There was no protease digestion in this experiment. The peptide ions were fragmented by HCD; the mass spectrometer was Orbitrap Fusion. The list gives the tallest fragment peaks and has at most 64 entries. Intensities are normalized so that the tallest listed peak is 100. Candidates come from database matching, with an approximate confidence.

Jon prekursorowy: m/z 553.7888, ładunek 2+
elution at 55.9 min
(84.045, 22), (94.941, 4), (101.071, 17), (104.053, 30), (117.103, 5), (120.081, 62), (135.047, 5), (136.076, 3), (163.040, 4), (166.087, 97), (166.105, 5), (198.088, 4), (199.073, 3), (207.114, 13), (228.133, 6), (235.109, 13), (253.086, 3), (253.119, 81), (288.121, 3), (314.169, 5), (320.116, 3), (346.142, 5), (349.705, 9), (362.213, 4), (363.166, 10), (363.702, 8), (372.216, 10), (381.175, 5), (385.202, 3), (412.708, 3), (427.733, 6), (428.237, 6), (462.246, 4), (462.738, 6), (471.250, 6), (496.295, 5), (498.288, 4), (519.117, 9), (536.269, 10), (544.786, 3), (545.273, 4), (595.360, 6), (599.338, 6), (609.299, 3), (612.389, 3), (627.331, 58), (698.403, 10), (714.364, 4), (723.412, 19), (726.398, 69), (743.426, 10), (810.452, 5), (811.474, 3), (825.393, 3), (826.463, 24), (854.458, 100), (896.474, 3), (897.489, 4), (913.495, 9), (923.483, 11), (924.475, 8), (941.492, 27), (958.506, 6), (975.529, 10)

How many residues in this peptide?
9 residues.

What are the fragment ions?
y1 +F (166.087); y2 +S (253.119); y3 +Q (381.175); y8 (975.529); b3 +MPR (385.202); b4 +L (498.288); b5 +E (627.331); b5++ (314.169); b6 +V (726.398); b6++ (363.702); b7 +Q (854.458); b7++ (427.733); b8 +S (941.492); b8++ (471.250); y2-H2O (235.109); y3-H2O (363.166); y8-NH3 (958.506); b8-H2O (923.483); b8-H2O++ (462.246); b8-NH3++ (462.738); a5 (599.338); a6 (698.403); a7 (826.463); a8 (913.495); precursor-H2O++ (544.786); precursor-NH3++ (545.273); int(VQ) (228.133); int(PRLEV) (595.360); int(PRLEVQ) (723.412); imm E-H2O (84.045); imm Q (101.071); imm M (104.053); imm F (120.081); b7++ iso1 (428.237)

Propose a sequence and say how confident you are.
MPRLEVQSF
Match confidence: 99%

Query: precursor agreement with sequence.
From the calculated m/z, 553.7868, an error of +3.6 ppm follows.

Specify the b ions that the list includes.
b3, b4, b5, b6, b7 and b8.

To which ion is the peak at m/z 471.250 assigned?
m/z: 471.250 | Ion: b8++ | Description: the first 8 residues (MPRLEVQS), charge 2+